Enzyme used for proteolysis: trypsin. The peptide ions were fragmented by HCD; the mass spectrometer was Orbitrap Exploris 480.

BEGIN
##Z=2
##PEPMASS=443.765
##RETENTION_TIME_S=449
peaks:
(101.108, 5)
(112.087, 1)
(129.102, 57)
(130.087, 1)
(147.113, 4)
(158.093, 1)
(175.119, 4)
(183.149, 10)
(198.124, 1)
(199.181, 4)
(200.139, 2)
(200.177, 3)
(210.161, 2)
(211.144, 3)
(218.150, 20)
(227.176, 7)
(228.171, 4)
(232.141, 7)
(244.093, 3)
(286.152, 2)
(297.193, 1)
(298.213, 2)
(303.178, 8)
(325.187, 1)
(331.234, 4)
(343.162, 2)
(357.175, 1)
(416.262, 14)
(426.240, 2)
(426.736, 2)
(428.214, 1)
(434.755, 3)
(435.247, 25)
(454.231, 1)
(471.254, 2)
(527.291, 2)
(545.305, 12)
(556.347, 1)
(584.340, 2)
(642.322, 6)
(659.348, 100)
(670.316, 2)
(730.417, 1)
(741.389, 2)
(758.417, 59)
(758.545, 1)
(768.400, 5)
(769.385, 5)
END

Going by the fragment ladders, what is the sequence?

The precursor sits at m/z 443.765 with charge 2+, so the neutral mass is 885.515 Da.

y-ion ladder, read starting at the C-terminus, from H2O plus a proton (19.018):
y1 175.119: +156.101 = R
y2 232.141: +57.022 = G
y3 303.178: +71.037 = A
y4 416.262: +113.084 = L/I
y5 545.305: +129.043 = E
y6 659.348: +114.043 = N
y7 758.417: +99.069 = V
Taking the last y ion from MH+ leaves 128.11 = K

Starting from a proton (1.007), the b series reads from the N-terminus:
b2 228.171: +227.164 = a gap that may be K + V (this step gives no order)
b4 471.254: +243.083 = a gap that may be D + Q, or E + N, or G + W (this step gives no order)
b5 584.340: +113.086 = L/I
From the last b ion up to MH+ less water: 284.17 = a gap that may be Q + R (this step gives no order)

The spectrum matches KVNEIAGR, whose calculated mass is 885.503 Da. The steps do not tell L from I, so the letters chosen there are not shown by the ladders.

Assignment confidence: fairly high, 90%
Peak identities: a1 = 101.108, immonium R-NH3 = 112.087, y1-NH3 = 158.093, y1 = 175.119, a2 = 200.177, b2-H2O = 210.161, b2-NH3 = 211.144, b2 = 228.171, y2 = 232.141, internal-NE = 244.093, y3-NH3 = 286.152, y3 = 303.178, b3-NH3 = 325.187, internal-VNE = 343.162, internal-NEI = 357.175, y4 = 416.262, internal-NEIA = 428.214, precursor-H2O++ = 434.755, precursor-NH3++ = 435.247, b4-NH3 = 454.231, b4 = 471.254, y5-H2O = 527.291, y5 = 545.305, a5 = 556.347, b5 = 584.340, y6-NH3 = 642.322, y6 = 659.348, y7-NH3 = 741.389, y7 = 758.417